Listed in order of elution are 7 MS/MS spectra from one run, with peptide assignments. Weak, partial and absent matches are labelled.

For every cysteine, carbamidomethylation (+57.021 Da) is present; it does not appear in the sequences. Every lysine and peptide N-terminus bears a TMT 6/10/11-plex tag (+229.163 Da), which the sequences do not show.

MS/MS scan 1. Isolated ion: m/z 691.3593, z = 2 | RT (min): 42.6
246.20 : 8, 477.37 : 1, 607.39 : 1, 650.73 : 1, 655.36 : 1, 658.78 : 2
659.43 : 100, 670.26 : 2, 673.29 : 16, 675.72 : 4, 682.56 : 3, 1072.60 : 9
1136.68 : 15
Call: AM[Oxidation]FANQLDAR
Chance of being right: 0.60
Could also be: nothing close
Precursor neutral mass: 1380.704 Da
Peak labels: 246.20 y2 | 682.56 parent-H2O(2+) | 1136.68 b8

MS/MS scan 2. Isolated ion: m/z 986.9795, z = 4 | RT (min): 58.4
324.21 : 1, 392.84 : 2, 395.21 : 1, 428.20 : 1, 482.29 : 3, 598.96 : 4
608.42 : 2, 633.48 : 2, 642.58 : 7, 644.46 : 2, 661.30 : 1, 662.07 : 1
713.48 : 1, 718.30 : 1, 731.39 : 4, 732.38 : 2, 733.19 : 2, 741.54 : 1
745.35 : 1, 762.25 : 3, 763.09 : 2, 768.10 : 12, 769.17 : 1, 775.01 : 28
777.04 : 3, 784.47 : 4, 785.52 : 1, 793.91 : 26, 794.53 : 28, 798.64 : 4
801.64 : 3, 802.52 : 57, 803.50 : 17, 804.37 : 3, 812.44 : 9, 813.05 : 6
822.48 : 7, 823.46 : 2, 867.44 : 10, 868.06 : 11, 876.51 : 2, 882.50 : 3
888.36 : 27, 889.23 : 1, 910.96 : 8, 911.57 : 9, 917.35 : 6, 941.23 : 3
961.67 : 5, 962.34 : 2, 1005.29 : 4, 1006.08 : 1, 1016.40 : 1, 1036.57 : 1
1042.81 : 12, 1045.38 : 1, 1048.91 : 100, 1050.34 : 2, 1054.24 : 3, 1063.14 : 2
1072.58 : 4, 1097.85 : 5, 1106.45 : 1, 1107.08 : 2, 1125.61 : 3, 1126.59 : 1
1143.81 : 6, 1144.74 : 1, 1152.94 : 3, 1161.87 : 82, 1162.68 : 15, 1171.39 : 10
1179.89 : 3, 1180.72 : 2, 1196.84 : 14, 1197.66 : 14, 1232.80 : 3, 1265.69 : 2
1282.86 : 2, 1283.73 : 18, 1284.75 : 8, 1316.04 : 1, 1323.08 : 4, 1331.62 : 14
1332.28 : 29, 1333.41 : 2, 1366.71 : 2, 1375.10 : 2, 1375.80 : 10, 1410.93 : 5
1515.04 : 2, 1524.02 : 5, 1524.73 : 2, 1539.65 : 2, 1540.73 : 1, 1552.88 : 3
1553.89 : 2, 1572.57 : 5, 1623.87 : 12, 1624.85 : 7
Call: AGQGTSAPPEASPTAAPESSTSFPPAPTSGM[Oxidation]SHPPPAAR
Chance of being right: 0.99
Could also be: nothing close
Calculated mass: 3943.8849 Da | Protein match: UV excision repair protein RAD23 homolog A (RAD23A, P54725) | Protein positions: 81-119 | Precursor neutral mass: 3943.889 Da
Peak labels: 608.42 y6 | 731.39 b6 | 732.38 b6+i | 775.01 y23(3+) | 784.47 b7-H2O | 785.52 b7-H2O+i | 793.91 y16(2+) | 798.64 y24(3+) | 802.52 b7 | 803.50 b7+i | 812.44 b16(2+) | 867.44 y17(2+) | 888.36 y27(3+) | 910.96 y18(2+) | 917.35 y28(3+) | 1005.29 y20(2+) | 1042.81 y32-H2O(3+) | 1048.91 y21(2+) or y32(3+) | 1054.24 b21-H2O(2+) | 1125.61 b10 | 1126.59 b10+i | 1161.87 y23(2+) | 1171.39 b23-H2O(2+) | 1196.84 b11 or y37(3+) | 1232.80 y25(2+) | 1283.73 b12 | 1284.75 b12+i | 1331.62 y27(2+) | 1410.93 y29(2+) | 1524.02 y31(2+) | 1552.88 b15 | 1553.89 b15+i | 1572.57 y32(2+) | 1623.87 b16 | 1624.85 b16+i

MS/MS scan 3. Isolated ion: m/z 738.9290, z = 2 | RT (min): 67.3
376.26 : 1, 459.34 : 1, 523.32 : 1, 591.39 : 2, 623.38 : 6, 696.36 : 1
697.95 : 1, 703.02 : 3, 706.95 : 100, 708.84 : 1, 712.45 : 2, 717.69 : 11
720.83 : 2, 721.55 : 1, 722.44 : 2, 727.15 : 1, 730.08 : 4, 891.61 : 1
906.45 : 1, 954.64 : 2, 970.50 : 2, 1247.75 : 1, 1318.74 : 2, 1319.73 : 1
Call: GPGSAILEM[Oxidation]K
Chance of being right: 0.90
Could also be: nothing close
Calculated mass: 1475.8423 Da | Protein match: Vacuolar protein sorting-associated protein 41 homolog (VPS41, P49754) | Protein positions: 844-853 | Precursor neutral mass: 1475.843 Da
Peak labels: 376.26 y1 | 523.32 y2 | 712.45 b6 | 730.08 parent-H2O(2+)

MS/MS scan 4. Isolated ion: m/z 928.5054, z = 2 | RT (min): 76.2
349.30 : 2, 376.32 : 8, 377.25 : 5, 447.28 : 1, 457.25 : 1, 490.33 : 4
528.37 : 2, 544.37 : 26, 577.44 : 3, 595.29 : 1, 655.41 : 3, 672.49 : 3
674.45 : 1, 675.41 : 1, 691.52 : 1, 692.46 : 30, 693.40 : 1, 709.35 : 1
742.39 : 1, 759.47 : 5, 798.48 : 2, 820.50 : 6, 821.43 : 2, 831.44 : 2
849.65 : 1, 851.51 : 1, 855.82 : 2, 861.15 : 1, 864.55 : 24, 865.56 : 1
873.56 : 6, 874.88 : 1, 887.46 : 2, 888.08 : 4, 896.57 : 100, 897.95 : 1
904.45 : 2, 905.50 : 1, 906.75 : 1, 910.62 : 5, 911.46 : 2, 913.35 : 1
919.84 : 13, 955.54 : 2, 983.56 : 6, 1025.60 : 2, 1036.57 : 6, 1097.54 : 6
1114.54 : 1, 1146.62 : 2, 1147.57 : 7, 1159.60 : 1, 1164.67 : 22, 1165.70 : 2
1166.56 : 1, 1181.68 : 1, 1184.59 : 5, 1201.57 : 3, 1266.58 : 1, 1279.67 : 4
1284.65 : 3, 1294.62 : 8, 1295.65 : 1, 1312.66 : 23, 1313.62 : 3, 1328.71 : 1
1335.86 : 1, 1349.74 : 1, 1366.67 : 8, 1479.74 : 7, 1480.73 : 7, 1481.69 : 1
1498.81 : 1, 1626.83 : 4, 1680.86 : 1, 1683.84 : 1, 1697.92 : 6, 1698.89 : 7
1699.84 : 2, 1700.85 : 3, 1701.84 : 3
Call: FLSDQYNSQPAK
Chance of being right: 0.99
Could also be: nothing close
Calculated mass: 1854.9882 Da | Protein match: RPA-related protein RADX (RADX, Q6NSI4) | Protein positions: 717-728 | Precursor neutral mass: 1854.996 Da
Peak labels: 376.32 y1 | 377.25 b1 | 490.33 b2 | 544.37 y3 | 577.44 b3 | 655.41 y4-NH3 | 672.49 y4 | 692.46 b4 | 693.40 b4+i | 759.47 y5 | 820.50 b5 | 821.43 b5+i | 873.56 y6 | 919.84 parent-H2O(2+) | 983.56 b6 | 1036.57 y7 | 1097.54 b7 | 1147.57 y8-NH3 | 1164.67 y8 | 1165.70 y8+i | 1184.59 b8 | 1279.67 y9 | 1284.65 a9 | 1294.62 b9-H2O | 1312.66 b9 | 1313.62 b9+i | 1366.67 y10 | 1479.74 y11 | 1480.73 b11 | 1481.69 b11+i

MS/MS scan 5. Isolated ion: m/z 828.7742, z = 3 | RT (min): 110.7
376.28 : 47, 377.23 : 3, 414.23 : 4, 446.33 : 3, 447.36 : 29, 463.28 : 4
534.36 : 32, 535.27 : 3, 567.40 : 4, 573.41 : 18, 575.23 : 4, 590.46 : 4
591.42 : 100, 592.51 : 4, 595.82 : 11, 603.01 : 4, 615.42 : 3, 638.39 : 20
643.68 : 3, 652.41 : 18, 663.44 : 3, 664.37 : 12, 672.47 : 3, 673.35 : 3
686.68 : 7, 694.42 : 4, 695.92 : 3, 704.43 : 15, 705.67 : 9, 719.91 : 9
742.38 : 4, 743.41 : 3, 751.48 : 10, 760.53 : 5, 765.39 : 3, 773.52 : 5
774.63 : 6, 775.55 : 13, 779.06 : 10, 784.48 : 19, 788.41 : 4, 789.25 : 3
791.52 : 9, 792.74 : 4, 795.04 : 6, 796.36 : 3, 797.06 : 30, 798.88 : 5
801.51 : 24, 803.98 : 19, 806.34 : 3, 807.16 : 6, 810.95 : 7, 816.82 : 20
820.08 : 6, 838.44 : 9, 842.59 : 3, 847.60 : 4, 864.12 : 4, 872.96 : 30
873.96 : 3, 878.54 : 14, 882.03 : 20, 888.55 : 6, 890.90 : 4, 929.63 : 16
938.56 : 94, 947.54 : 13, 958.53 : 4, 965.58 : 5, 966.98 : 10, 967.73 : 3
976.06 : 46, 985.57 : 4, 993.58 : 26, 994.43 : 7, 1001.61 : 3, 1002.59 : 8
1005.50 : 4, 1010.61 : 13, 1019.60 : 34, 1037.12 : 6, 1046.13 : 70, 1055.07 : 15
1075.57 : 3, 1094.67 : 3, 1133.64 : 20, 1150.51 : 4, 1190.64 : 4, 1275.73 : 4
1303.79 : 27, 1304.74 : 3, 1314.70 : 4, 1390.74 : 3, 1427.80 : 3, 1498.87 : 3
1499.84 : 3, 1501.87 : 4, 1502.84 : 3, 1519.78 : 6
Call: ALSNSVSNMGLSESSSLGSAK
Chance of being right: 0.99
Could also be: nothing close
Calculated mass: 2483.2943 Da | Protein match: Forkhead box protein O3 (FOXO3, O43524) | Protein positions: 549-569 | Precursor neutral mass: 2483.301 Da
Peak labels: 376.28 y1 | 377.23 y1+i | 447.36 y2 | 534.36 y3 | 535.27 y3+i | 573.41 y4-H2O | 591.42 y4 | 592.51 y4+i | 595.82 b10(2+) | 615.42 b4 | 652.41 b11(2+) | 695.92 b12(2+) | 704.43 y5 | 751.48 b13-H2O(2+) | 760.53 b13(2+) | 784.48 b6-NH3 | 791.52 y6 | 801.51 b6 | 803.98 b14(2+) | 838.44 b15-H2O(2+) | 842.59 y15(2+) | 847.60 b15(2+) | 878.54 y7 | 882.03 b16-H2O(2+) | 888.55 b7 | 938.56 b17-H2O(2+) | 947.54 b17(2+) or y8-H2O | 965.58 y8 | 966.98 b18-H2O(2+) | 976.06 b18(2+) | 985.57 b8-NH3 | 1002.59 b8 | 1010.61 b19-H2O(2+) | 1019.60 b19(2+) | 1046.13 b20-H2O(2+) | 1055.07 b20(2+) | 1094.67 y9 | 1133.64 b9 | 1190.64 b10 | 1303.79 b11 | 1304.74 b11+i | 1390.74 b12 | 1519.78 b13

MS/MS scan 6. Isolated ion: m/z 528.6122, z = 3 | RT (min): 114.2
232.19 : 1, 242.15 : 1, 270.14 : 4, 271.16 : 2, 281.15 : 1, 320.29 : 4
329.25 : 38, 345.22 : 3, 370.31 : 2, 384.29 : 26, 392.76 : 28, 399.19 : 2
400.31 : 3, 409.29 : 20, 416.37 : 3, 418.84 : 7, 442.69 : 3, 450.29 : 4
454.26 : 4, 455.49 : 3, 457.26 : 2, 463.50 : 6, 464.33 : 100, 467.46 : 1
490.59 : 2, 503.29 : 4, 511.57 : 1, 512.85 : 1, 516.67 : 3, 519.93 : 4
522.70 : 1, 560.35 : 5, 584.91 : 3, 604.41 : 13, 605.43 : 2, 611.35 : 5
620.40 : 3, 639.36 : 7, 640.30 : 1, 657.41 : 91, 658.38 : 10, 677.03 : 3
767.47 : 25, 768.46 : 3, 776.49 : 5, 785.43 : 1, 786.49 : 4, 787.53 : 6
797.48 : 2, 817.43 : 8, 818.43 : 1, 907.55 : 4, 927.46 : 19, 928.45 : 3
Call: INFYCPGSALGR
Chance of being right: 0.99
Could also be: nothing close
Calculated mass: 1582.8129 Da | Protein match: FACT complex subunit SPT16 (SUPT16H, Q9Y5B9) | Protein positions: 570-581 | Precursor neutral mass: 1582.815 Da
Peak labels: 232.19 y2 | 329.25 y7(2+) | 345.22 y3 | 384.29 b4(2+) | 409.29 y8(2+) | 416.37 y4 | 464.33 b5(2+) | 503.29 y5 | 560.35 y6 | 584.91 b8(2+) | 604.41 b3 | 605.43 b3+i | 611.35 b9-H2O(2+) | 620.40 b9(2+) | 639.36 y7-H2O | 640.30 y7-H2O+i | 657.41 y7 | 658.38 y7+i | 677.03 b10(2+) | 767.47 b4 | 768.46 b4+i | 817.43 y8 | 818.43 y8+i | 927.46 b5 | 928.45 b5+i

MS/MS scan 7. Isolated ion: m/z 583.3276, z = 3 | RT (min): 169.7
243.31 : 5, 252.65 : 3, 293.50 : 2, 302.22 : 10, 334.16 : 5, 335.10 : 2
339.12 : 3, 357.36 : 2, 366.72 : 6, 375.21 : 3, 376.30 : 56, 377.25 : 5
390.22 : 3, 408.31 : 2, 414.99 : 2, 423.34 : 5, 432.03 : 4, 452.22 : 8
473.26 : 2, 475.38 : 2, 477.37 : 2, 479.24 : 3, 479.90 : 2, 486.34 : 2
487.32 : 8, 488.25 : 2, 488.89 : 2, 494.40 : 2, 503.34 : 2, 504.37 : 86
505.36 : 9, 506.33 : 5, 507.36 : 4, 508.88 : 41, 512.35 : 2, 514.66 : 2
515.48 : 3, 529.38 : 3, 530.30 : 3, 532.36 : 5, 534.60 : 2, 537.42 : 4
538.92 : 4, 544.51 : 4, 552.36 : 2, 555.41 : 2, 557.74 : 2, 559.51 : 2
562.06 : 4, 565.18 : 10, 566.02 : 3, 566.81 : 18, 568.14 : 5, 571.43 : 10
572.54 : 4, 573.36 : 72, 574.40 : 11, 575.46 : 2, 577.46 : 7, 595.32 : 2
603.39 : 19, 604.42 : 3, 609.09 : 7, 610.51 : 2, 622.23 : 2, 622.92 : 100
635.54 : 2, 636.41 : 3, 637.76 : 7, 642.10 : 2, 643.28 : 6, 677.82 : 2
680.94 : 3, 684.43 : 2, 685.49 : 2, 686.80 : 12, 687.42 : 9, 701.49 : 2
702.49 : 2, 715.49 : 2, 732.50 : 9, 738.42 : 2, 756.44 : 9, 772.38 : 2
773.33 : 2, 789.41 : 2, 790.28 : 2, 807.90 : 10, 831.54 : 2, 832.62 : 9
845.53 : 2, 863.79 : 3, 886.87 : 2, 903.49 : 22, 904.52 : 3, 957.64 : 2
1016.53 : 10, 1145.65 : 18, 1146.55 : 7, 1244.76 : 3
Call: TDYFFLEVQK
Chance of being right: 0.99
Could also be: nothing close
Calculated mass: 1746.9598 Da | Protein match: Zinc finger ZZ-type and EF-hand domain-containing protein 1 (ZZEF1, O43149) | Protein positions: 2492-2501 | Precursor neutral mass: 1746.961 Da
Peak labels: 302.22 y3(2+) | 366.72 y4(2+) | 376.30 y1 | 377.25 y1+i | 423.34 y5(2+) | 452.22 b5(2+) | 487.32 y2-NH3 | 488.25 y2-NH3+i | 504.37 y2 | 505.36 y2+i | 508.88 b6(2+) | 573.36 b7(2+) | 603.39 y3 | 604.42 y3+i | 622.92 b8(2+) | 686.80 b9(2+) | 732.50 y4 | 756.44 b4 | 845.53 y5 | 903.49 b5 | 904.52 b5+i | 1016.53 b6 | 1145.65 b7 | 1146.55 b7+i | 1244.76 b8

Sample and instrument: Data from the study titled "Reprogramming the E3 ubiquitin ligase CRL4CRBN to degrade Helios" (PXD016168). Material from Homo sapiens was analysed. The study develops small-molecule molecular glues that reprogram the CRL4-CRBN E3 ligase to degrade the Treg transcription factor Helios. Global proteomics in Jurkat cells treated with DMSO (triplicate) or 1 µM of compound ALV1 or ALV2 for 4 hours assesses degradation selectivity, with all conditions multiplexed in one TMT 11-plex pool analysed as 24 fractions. Sample details: run type: fraction series; strain: Jurkat; material: cells; health: T-cell acute lymphoblastic leukemia cell line; time: 4 hours; tmt channels: vehicle (DMSO) x3, ALV1 1 µM, ALV2 1 µM; fraction: 9. The digesting enzyme was trypsin. Run on Orbitrap Fusion Lumos, fragmented with CID. Fragment tolerance: 0.5 m/z.